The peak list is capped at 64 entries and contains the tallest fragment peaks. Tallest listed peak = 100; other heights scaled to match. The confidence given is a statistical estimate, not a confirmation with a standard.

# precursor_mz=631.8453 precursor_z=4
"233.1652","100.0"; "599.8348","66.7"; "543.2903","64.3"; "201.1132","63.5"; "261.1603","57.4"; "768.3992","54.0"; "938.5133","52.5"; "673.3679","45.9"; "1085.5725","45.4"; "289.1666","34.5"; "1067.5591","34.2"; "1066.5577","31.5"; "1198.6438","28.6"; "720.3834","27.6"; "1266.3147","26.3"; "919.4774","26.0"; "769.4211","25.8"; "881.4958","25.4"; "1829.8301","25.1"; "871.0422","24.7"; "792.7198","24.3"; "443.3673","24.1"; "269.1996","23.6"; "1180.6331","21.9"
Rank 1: LSQLKDFSFLFLFGIHEQVQK (prob. 90%)
Molecular formula: C121H182N28O31; Calculated monoisotopic mass: 2523.3526 Da; Share of listed intensity explained: 69%; Backbone bonds with an ion: 8 of 20; Protein match: Lysosomal acid phosphatase (Acp2, P24638); Taxon: Mus musculus; Residues the ladder does not order: L1-S8, H16-K21
Assigned peaks:
"233.1652","100.0" int. FL-CO; "599.8348","66.7" y(10) 2+; "543.2903","64.3" y(9) 2+; "201.1132","63.5" n/a; "261.1603","57.4" int. FL; "768.3992","54.0" y(6); "938.5133","52.5" y(8); "673.3679","45.9" y(11) 2+; "1085.5725","45.4" y(9); "289.1666","34.5" n/a; "1067.5591","34.2" y(9)-H2O; "1066.5577","31.5" b(9); "1198.6438","28.6" y(10); "720.3834","27.6" n/a; "1266.3147","26.3" n/a; "919.4774","26.0" b(8); "769.4211","25.8" n/a; "881.4958","25.4" y(7); "1829.8301","25.1" n/a; "871.0422","24.7" n/a; "792.7198","24.3" n/a; "443.3673","24.1" n/a; "269.1996","23.6" n/a; "1180.6331","21.9" y(10)-H2O

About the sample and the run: Material from Mus musculus was analysed. Protein cleavage by trypsin. How were the spectra acquired? On Orbitrap Exploris 480, using HCD.